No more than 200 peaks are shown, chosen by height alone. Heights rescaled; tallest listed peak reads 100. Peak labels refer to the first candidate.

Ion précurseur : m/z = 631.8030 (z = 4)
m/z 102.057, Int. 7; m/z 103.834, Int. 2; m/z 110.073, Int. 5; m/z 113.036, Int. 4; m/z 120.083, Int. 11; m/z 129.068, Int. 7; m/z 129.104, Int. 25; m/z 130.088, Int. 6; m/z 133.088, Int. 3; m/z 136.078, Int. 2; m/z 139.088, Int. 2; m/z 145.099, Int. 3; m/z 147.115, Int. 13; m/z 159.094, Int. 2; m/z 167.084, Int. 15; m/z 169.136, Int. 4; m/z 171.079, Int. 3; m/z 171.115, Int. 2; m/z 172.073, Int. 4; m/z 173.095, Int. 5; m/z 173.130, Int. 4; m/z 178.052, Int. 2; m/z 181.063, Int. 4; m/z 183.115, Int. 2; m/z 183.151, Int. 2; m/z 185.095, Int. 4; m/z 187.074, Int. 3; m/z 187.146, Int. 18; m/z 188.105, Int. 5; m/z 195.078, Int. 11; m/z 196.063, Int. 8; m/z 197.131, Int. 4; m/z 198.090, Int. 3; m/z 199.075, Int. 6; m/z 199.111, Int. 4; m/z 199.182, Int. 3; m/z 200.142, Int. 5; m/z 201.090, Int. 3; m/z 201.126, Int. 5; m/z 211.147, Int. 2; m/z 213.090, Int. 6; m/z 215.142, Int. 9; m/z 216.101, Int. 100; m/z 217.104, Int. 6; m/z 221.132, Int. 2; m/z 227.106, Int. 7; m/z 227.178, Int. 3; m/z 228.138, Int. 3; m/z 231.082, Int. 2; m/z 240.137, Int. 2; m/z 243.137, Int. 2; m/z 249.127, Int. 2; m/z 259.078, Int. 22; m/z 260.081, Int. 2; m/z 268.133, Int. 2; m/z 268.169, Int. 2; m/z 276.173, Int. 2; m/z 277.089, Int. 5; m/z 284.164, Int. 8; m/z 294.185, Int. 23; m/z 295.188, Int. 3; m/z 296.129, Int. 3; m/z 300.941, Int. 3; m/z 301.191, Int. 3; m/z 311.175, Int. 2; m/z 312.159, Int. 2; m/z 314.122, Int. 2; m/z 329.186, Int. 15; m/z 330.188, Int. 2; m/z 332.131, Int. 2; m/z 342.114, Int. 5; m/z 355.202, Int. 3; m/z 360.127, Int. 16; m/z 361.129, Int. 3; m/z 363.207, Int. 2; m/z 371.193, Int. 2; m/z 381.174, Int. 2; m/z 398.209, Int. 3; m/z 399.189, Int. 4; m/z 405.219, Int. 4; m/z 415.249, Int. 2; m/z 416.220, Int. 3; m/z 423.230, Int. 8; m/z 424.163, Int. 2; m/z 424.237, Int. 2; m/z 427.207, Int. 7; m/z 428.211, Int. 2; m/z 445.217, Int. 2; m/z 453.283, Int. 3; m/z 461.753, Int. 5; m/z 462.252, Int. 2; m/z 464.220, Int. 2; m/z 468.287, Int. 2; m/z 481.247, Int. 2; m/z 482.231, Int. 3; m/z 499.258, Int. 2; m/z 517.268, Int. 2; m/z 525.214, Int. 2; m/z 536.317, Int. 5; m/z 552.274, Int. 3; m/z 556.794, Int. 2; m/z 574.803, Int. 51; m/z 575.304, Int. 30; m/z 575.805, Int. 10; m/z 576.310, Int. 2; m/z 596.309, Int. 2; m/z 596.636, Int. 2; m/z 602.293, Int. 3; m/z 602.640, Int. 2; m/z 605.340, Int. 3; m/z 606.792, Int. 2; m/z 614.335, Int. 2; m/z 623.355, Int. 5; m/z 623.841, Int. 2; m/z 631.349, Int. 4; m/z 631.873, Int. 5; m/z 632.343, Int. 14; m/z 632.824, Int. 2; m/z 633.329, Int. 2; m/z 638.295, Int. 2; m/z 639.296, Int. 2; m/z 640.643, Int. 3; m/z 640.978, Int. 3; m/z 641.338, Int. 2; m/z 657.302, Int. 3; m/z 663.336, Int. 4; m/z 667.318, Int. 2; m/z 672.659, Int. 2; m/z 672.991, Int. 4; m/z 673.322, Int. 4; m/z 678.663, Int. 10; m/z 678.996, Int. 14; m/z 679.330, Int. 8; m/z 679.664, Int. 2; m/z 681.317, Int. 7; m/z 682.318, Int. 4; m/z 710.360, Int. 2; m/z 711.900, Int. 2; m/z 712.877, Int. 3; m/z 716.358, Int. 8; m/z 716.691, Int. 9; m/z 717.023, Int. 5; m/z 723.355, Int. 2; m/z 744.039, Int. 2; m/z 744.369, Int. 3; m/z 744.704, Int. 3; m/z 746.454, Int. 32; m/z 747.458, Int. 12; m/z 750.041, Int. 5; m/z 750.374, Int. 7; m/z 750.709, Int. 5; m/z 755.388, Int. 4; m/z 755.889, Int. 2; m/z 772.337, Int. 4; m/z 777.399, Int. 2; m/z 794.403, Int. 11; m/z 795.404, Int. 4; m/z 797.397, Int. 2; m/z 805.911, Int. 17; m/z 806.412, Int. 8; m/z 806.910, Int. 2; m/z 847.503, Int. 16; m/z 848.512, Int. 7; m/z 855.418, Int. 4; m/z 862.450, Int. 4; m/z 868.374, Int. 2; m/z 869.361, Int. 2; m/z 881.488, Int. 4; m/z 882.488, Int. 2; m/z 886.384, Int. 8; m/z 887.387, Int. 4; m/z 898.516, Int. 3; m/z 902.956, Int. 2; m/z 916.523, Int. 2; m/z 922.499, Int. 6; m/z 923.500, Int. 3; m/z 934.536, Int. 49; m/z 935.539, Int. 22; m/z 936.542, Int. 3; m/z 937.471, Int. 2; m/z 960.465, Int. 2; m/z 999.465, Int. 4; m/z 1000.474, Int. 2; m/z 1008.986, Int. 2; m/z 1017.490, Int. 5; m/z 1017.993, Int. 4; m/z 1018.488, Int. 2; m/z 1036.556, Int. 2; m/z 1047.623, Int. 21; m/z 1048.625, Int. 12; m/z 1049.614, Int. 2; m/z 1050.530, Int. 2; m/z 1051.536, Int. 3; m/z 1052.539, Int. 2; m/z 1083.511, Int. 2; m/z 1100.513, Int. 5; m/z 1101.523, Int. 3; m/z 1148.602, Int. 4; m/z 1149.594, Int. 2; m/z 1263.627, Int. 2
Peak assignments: 574.803 is y(9)²⁺; 575.304 is y(9)²⁺ iso1; 129.104 is y(1)-H2O; 294.185 is y(2); 259.078 is b(2)-H2O; 805.911 is y(13)²⁺; 360.127 is b(3)-H2O; 678.996 is y(17)³⁺ iso1; 147.115 is y(1); 794.403 is y(6); 120.083 is immonium F; 575.805 is y(9)²⁺ iso2; 678.663 is y(17)³⁺; 716.691 is y(18)³⁺ iso1; 806.412 is y(13)²⁺ iso1; 679.330 is y(17)³⁺ iso2; 716.358 is y(18)³⁺; 423.230 is y(3); 750.374 is y(19)³⁺ iso1; 681.317 is y(5); 102.057 is a(1); 130.088 is y(1)-NH3; 922.499 is y(7); 213.090 is b(2)-CH4SO; 277.089 is b(2); 461.753 is y(7)²⁺; 750.709 is y(19)³⁺ iso2; 750.041 is y(19)³⁺; 1017.490 is y(17)²⁺; 717.023 is y(18)³⁺ iso2; 110.073 is immonium H; 405.219 is y(3)-H2O; 795.404 is y(6) iso1; 682.318 is y(5) iso1; 1148.602 is y(9); 1017.993 is y(17)²⁺ iso1; 755.388 is y(12)²⁺; 295.188 is y(2) iso1; 640.978 is y(16)³⁺ iso1; 355.202 is internal PEK; 552.274 is y(4); 1051.536 is y(8); 361.129 is b(3)-H2O iso1; 640.643 is y(16)³⁺; 923.500 is y(7) iso1; 1018.488 is y(17)²⁺ iso2; 462.252 is y(7)²⁺ iso1; 806.910 is y(13)²⁺ iso2; 755.889 is y(12)²⁺ iso1; 260.081 is b(2)-H2O iso1; 576.310 is y(9)²⁺ iso3; 902.956 is y(15)²⁺; 424.163 is internal NDGH; 960.465 is y(16)²⁺; 312.159 is internal VDP; 1052.539 is y(8) iso1; 468.287 is internal PEKI; 424.237 is y(3) iso1; 1263.627 is y(10); 797.397 is y(13)-NH3²⁺; 679.664 is y(17)³⁺ iso3; 517.268 is y(8)-H2O²⁺; 276.173 is y(2)-H2O
Leading candidate: EM(ox)TLNDGHTFVDPEKIEEEFK, probability 99%
Modified residues: oxidation on M2; Formula: C110H166N26O40S; Error: +14.0 ppm; Protein: Threonine--tRNA ligase (thrS, A0AB35FYD6); Protein's organism: Leuconostoc gelidum; Precursor neutral mass: 2523.183 Da; Residues the ladder does not order: E1-M2, G7-H8, F10-V11
Likely interfering peptide: TNISTPIIEFK [z=2] - 216.101 is b(2); 329.186 is b(3); 416.220 is b(4); 536.317 is y(4); 746.454 is y(6); 847.503 is y(7); 934.536 is y(8); 1047.623 is y(9)

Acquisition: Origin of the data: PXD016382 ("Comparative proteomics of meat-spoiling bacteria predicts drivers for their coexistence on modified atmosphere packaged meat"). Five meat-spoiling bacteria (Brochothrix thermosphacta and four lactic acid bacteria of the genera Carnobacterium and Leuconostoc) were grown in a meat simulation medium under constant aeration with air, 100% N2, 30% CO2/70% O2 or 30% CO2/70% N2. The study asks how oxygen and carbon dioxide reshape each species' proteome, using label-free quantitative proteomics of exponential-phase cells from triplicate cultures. Experimental condition: material: bacterial cells; medium: meat simulation medium; time: exponential growth phase. Digestion: trypsin. Instrument and fragmentation method: Q Exactive HF-X, HCD.